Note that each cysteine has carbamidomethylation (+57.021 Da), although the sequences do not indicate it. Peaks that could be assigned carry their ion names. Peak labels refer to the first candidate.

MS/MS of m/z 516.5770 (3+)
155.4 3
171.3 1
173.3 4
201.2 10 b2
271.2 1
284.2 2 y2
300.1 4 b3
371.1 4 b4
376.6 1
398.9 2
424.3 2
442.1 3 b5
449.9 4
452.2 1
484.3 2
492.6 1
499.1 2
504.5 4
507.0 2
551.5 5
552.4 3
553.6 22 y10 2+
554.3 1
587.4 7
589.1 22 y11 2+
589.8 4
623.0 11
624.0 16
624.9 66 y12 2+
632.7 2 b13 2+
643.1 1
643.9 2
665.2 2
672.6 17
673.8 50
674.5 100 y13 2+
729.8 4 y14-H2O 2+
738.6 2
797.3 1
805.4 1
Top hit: AEVAAGDHPTDAEMK(+6) - 99%
Modifications: a heavy SILAC label on K15
Chemical formula: C57[13C]6H100N18O25S
Bonds covered: 5 of 14
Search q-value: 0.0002
Protein match: Peptidyl-prolyl cis-trans isomerase FKBP4 (Fkbp4, P30416)
Location: 427-441
Taxon: Mus musculus

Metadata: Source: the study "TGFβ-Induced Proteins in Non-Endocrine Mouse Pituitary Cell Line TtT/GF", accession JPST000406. The sample analysed here came from Mus musculus. Conditions of this sample: strain: TtT/GF; material: cultured cells; silac mix: vehicle (light) and SB431542 TGFβ receptor I inhibitor (heavy); fraction: fraction 2. Proteins were proteolysed with trypsin. Recorded on LTQ Orbitrap. Expect fragment mass errors of up to 0.5 m/z.